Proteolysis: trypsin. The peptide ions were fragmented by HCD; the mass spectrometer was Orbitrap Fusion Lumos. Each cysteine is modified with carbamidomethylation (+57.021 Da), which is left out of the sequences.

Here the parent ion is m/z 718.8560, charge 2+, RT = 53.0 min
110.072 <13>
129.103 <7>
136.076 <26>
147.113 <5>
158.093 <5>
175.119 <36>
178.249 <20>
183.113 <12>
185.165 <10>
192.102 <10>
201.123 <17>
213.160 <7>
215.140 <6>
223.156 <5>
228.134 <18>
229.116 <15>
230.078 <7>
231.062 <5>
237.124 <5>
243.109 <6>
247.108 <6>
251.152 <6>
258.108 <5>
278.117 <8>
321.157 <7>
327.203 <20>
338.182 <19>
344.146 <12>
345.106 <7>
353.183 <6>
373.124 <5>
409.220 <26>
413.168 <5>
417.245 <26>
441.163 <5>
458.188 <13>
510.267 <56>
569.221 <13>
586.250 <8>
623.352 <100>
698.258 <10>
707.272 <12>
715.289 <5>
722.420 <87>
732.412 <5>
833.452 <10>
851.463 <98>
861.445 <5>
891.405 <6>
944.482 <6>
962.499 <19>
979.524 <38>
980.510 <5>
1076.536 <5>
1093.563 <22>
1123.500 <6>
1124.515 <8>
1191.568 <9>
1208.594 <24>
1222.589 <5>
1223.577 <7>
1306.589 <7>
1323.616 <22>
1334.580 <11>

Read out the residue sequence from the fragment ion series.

Precursor neutral mass is 1435.697 Da (m/z 718.8560, charge state 2+).

With water plus a proton (19.018) as the starting point, the y ladder from the C-terminus reads:
y1 175.119: +156.101 = R
y2 338.182: +163.063 = Y
y3 409.220: +71.038 = A
y4 510.267: +101.047 = T
y5 623.352: +113.085 = L/I
y6 722.420: +99.068 = V
y7 851.463: +129.043 = E
y8 979.524: +128.061 = Q
y9 1093.563: +114.039 = N
y10 1208.594: +115.031 = D
y11 1323.616: +115.022 = D
MH+ exceeds the last y ion by 113.09, corresponding to L/I

b series, N-terminal residue first, counted from a proton (1.007):
b2 229.116: +228.109 = a gap consistent with D + L/I, or E + V, or M + P
b3 344.146: +115.030 = D
b4 458.188: +114.042 = N
b5 586.250: +128.062 = Q
b6 715.289: +129.039 = E

Peptide match LDDNQEVLTAYR; calc. mass 1435.694 Da. These steps cannot tell L from I.

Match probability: 99%
Assigned peaks: [(136.076, "immonium Y"), (158.093, "y1-NH3+"), (175.119, "y1+"), (185.165, "internal-VL-CO"), (201.123, "a2+"), (213.160, "internal-VL"), (215.140, "internal-LT"), (229.116, "b2+"), (230.078, "internal-DN"), (231.062, "internal-DD"), (243.109, "internal-NQ"), (258.108, "internal-QE"), (321.157, "y2-NH3+"), (338.182, "y2+"), (344.146, "b3+"), (345.106, "internal-DDN"), (409.220, "y3+"), (441.163, "b4-NH3+"), (458.188, "b4+"), (510.267, "y4+"), (569.221, "b5-NH3+"), (586.250, "b5+"), (623.352, "y5+"), (698.258, "b6-NH3+"), (715.289, "b6+"), (722.420, "y6+"), (833.452, "y7-H2O+"), (851.463, "y7+"), (962.499, "y8-NH3+"), (979.524, "y8+"), (1076.536, "y9-NH3+"), (1093.563, "y9+"), (1191.568, "y10-NH3+"), (1208.594, "y10+"), (1306.589, "y11-NH3+"), (1323.616, "y11+")]